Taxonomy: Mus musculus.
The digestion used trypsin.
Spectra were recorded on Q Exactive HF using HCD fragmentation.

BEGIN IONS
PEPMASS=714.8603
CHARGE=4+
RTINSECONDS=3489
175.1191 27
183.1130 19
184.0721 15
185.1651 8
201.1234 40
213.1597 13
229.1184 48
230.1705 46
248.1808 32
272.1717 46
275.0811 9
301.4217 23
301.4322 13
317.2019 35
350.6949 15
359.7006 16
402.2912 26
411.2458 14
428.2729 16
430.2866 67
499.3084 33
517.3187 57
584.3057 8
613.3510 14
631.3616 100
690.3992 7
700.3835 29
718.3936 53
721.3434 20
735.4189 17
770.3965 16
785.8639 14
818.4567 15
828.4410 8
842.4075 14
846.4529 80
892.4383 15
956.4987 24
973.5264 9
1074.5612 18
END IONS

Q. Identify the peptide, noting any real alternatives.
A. [TMT6plex]-SISNSQVEVLENC[Carbamidomethyl]GHSVVMERPR (strong)

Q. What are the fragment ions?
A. 175.1191: y1, 183.1130: IS-H2O internal, 185.1651: VL-CO internal, 201.1234: IS internal, 213.1597: VL internal, 229.1184: VE internal, 230.1705: whole tag, 272.1717: y2, 275.0811: NC[Carbamidomethyl] internal, 317.2019: b1, 402.2912: a2, 411.2458: y3-NH3, 428.2729: y3, 430.2866: b2, 499.3084: b3-H2O, 517.3187: b3, 584.3057: y10²⁺, 613.3510: b4-H2O, 631.3616: b4, 690.3992: a5, 700.3835: b5-H2O, 718.3936: b5, 721.3434: y12²⁺, 770.3965: y6-NH3, 785.8639: y13²⁺, 818.4567: a6, 828.4410: b6-H2O, 842.4075: y14²⁺, 846.4529: b6, 956.4987: y8-NH3, 973.5264: y8, 1074.5612: b8